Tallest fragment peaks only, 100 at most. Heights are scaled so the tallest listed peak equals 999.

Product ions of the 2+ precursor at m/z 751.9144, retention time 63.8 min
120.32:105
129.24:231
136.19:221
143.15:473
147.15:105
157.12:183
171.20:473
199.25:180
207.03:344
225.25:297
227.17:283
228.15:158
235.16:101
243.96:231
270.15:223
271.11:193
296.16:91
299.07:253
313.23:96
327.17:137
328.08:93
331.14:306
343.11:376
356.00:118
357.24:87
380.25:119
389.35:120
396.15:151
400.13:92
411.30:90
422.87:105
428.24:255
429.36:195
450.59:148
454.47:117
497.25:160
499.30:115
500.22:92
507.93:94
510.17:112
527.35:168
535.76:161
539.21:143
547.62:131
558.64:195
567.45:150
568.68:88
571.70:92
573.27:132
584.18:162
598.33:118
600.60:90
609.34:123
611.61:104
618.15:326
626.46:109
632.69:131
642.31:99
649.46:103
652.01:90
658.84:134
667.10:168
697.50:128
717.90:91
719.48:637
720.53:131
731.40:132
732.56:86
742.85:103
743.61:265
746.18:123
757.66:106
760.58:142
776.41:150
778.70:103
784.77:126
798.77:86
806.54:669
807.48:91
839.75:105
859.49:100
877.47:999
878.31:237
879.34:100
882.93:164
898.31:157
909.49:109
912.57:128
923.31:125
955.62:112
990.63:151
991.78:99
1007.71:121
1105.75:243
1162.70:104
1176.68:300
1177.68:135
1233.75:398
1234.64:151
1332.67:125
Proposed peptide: AVVGADLASPAGYALK, probability 99%
Chemical formula: C68H111N17O21
Precursor error: +0.1 ppm
Cleavages seen: 10 of 15
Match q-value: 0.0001
Order taken from the database: A1-V2, P10-Y13, A14-L15
Annotated peaks: 136.19 = imm. Y, 143.15 = a2, 147.15 = y1, 171.20 = b2, 270.15 = b3, 327.17 = b4, 331.14 = y3, 380.25 = b5-H2O, 598.33 = a7, 626.46 = b7, 667.10 = y14(2+), 697.50 = b8, 719.48 = y7, 720.53 = y7 isotope, 806.54 = y8, 807.48 = y8 isotope, 859.49 = y9-H2O, 877.47 = y9, 878.31 = y9 isotope, 990.63 = y10, 991.78 = y10 isotope, 1105.75 = y11, 1176.68 = y12, 1177.68 = y12 isotope, 1233.75 = y13, 1234.64 = y13 isotope, 1332.67 = y14

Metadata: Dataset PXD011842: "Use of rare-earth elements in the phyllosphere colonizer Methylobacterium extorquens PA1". Sample: Methylorubrum extorquens PA1. Sample details: strain: PA1; material: bacterial cells; setting: in planta (Arabidopsis thaliana phyllosphere). Peptides were generated by digestion with trypsin. Mass spectrometer: Orbitrap Fusion. Fragmentation method: HCD. Fragment tolerance: 0.5 m/z.